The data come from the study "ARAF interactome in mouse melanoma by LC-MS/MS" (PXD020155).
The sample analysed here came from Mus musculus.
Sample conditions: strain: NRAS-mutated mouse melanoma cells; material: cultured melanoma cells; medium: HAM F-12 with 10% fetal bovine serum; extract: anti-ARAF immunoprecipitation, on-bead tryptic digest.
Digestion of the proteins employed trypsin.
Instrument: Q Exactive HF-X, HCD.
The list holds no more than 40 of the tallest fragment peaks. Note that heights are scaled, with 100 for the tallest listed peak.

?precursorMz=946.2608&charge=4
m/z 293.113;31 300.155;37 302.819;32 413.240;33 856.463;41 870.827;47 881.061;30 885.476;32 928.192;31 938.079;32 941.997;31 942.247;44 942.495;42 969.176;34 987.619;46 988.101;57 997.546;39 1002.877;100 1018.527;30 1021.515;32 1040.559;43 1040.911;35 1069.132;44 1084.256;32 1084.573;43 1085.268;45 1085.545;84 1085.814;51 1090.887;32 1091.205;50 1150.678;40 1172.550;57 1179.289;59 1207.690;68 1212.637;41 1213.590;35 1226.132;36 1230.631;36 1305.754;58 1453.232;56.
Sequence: FVDGLMIHSGDPVNYYVDTAVRHVLLRQGVLGIK, fairly confident, 90%
Theoretical neutral mass: 3781.0138 Da | Precursor mass error: +0.1 ppm | Explained intensity: 47% | Order taken from the database: F1-V2, D3-L5, H8-S9, G10-D11, P12-V13, D18-I33
Labelled peaks: y23 3+ 870.827 | y25 3+ 928.192 | y17 2+ 938.079 | precursor-NH3 4+ 941.997 | precursor-NH3 4+ isotope 942.247 | precursor-NH3 4+ 2nd isotope 942.495 | y18 2+ 987.619 | y27 3+ 1002.877 | y28 3+ 1040.559 | y19 2+ 1069.132 | y29 3+ 1084.256 | y20 2+ 1150.678 | b11 1172.550 | y32 3+ 1179.289 | y21 2+ 1207.690 | b33 3+ 1212.637 | y23 2+ 1305.754